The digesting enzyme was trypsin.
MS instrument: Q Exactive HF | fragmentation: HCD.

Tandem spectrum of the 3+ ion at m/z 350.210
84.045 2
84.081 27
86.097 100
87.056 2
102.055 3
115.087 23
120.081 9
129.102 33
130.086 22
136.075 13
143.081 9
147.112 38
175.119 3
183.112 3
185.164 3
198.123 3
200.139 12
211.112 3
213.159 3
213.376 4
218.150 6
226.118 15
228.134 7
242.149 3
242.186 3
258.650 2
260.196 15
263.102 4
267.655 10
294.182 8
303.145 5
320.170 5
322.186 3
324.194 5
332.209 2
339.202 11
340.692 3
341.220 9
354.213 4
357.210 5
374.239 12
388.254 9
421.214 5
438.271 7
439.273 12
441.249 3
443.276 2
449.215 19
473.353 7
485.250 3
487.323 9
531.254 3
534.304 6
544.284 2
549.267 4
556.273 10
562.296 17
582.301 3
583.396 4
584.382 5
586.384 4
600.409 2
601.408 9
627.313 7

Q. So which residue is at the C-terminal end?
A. Lysine, written K.

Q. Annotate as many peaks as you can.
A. 147.11 -> y_1 +K | 260.20 -> y_2 +L | 374.24 -> y_3 +N | 487.32 -> y_4 +L | 600.41 -> y_5 +L | 443.28 -> y_7++ +RE | 320.17 -> b_2 +YR | 449.22 -> b_3 +E | 562.30 -> b_4 +L | 129.10 -> y_1-H2O | 130.09 -> y_1-NH3 | 242.19 -> y_2-H2O | 357.21 -> y_3-NH3 | 303.15 -> b_2-NH3 | 544.28 -> b_4-H2O | 421.21 -> a_3 | 534.30 -> a_4 | 200.14 -> internal LN-CO | 228.13 -> internal LN | 341.22 -> internal LLN | 84.05 -> imm(E-H2O) | 84.08 -> imm(K-NH3) | 86.10 -> imm(L/I) | 87.06 -> imm(N) | 102.06 -> imm(E) | 136.08 -> imm(Y)

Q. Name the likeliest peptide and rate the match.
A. YRELLNLK
Chance of being right: 0.99

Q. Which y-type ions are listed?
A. y1, y2, y3, y4, y5 and y7.

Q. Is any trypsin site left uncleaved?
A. n = 1; after R2.

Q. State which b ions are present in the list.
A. b2, b3 and b4.

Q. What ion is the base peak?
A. The ion imm(L/I) gives the peak at m/z 86.097; it corresponds to the immonium ion of leucine or isoleucine.